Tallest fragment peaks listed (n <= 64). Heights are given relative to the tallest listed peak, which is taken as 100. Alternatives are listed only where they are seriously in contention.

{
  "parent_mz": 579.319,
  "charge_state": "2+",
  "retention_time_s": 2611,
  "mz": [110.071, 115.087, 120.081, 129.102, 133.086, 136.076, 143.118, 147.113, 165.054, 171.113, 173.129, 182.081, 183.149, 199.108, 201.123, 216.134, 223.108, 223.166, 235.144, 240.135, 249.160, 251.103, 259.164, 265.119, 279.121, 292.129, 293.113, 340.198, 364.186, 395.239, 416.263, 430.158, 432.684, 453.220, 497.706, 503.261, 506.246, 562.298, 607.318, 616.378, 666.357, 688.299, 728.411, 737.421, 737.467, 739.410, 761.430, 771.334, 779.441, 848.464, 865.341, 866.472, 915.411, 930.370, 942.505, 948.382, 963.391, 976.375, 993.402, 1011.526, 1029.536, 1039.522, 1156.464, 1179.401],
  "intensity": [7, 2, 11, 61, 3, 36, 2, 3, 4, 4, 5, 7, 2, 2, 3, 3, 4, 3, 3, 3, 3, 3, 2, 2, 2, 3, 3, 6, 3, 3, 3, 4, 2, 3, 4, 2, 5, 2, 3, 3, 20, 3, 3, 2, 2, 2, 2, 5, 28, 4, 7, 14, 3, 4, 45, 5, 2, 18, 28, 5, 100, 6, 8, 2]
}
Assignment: KSYLSRLQY (prob. 0.99)
Modifications: none
Molecular formula: C53H84N14O15
Theoretical neutral mass: 1156.6241 Da
Matched intensity: 50%
Bond coverage: 5 of 8
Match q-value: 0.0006
Source protein: Ras GTPase-activating-like protein IQGAP2 (IQGAP2, Q13576)
Species: Homo sapiens
Precursor neutral mass: 1156.623 Da
Peak assignments: 182.081 is y_1; 666.357 is y_5; 779.441 is y_6; 942.505 is y_7; 1029.536 is y_8; 216.134 is b_2; 292.129 is y_2-H2O; 293.113 is y_2-NH3; 562.298 is y_4-NH3; 761.430 is y_6-H2O; 1011.526 is y_8-H2O; 199.108 is b_2-NH3; 173.129 is int LS-CO; 201.123 is int LS; 223.108 is int SY-CO; 251.103 is int SY; 364.186 is int SYL; 136.076 is imm Y

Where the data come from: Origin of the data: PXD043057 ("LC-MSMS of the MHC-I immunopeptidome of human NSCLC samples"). Organism of origin: Homo sapiens. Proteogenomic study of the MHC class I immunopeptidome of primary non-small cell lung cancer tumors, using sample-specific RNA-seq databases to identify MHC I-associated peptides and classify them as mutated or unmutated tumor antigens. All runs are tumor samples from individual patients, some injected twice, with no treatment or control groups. Sample details: material: lung tumor tissue; clinical group: non-small cell lung carcinoma; extract: MHC class I immunoprecipitation (W6/32), eluted peptides. Data were acquired on peptides that had not been treated with a protease. Instrument for these spectra: orbitrap.